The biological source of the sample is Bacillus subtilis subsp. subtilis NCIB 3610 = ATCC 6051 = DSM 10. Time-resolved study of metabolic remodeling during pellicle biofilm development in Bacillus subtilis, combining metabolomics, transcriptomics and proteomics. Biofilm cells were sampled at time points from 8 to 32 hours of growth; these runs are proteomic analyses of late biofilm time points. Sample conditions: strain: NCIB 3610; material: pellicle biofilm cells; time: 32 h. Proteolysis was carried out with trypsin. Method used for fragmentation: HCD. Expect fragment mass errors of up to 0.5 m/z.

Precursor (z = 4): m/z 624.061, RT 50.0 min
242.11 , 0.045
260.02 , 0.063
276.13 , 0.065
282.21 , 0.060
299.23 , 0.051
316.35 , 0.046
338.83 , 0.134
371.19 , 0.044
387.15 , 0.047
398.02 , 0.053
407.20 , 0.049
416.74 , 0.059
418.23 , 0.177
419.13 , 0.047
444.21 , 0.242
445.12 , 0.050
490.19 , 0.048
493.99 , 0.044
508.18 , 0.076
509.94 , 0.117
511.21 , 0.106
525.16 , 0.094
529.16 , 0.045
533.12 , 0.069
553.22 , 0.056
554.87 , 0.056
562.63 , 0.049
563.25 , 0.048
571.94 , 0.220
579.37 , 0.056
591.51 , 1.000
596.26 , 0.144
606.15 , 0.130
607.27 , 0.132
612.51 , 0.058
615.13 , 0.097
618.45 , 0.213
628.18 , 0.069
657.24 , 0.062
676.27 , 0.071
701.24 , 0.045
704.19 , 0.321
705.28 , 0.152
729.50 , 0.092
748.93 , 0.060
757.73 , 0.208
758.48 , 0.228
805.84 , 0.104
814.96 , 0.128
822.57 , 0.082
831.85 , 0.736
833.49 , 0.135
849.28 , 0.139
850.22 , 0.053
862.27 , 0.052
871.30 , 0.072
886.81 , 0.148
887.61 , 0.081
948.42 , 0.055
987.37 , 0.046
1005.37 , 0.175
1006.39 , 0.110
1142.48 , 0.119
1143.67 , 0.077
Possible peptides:
1) TRADFIQFGAMIHGVGGTTDGWR (0.99)
Explained intensity: 56% | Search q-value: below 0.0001 | Protein match: N-acetyl-S-alkylcysteine sulfoxide monooxygenase (cmoJ, O34974) | Position in protein: 2-24 | Residues the ladder does not order: T1-D4, F5-I6, A10-M11, G16-T19, G21-R23
Peak labels: y3 418.23; y3 13C 419.13; b4 444.21; b4 13C 445.12; b8 2+ 490.19; y4 533.12; y11 2+ 571.94; b5 or y17-H2O 3+ 591.51; y12 2+ 628.18; b6 704.19; b6 13C 705.28; y14 2+ 729.50; y15 2+ 757.73; y16-H2O 2+ or b15 2+ 822.57; y16 2+ 831.85; y8 849.28; y8 13C 850.22; y9 948.42; y10-H2O 987.37; y10 1005.37; y10 13C 1006.39; y11 1142.48; y11 13C 1143.67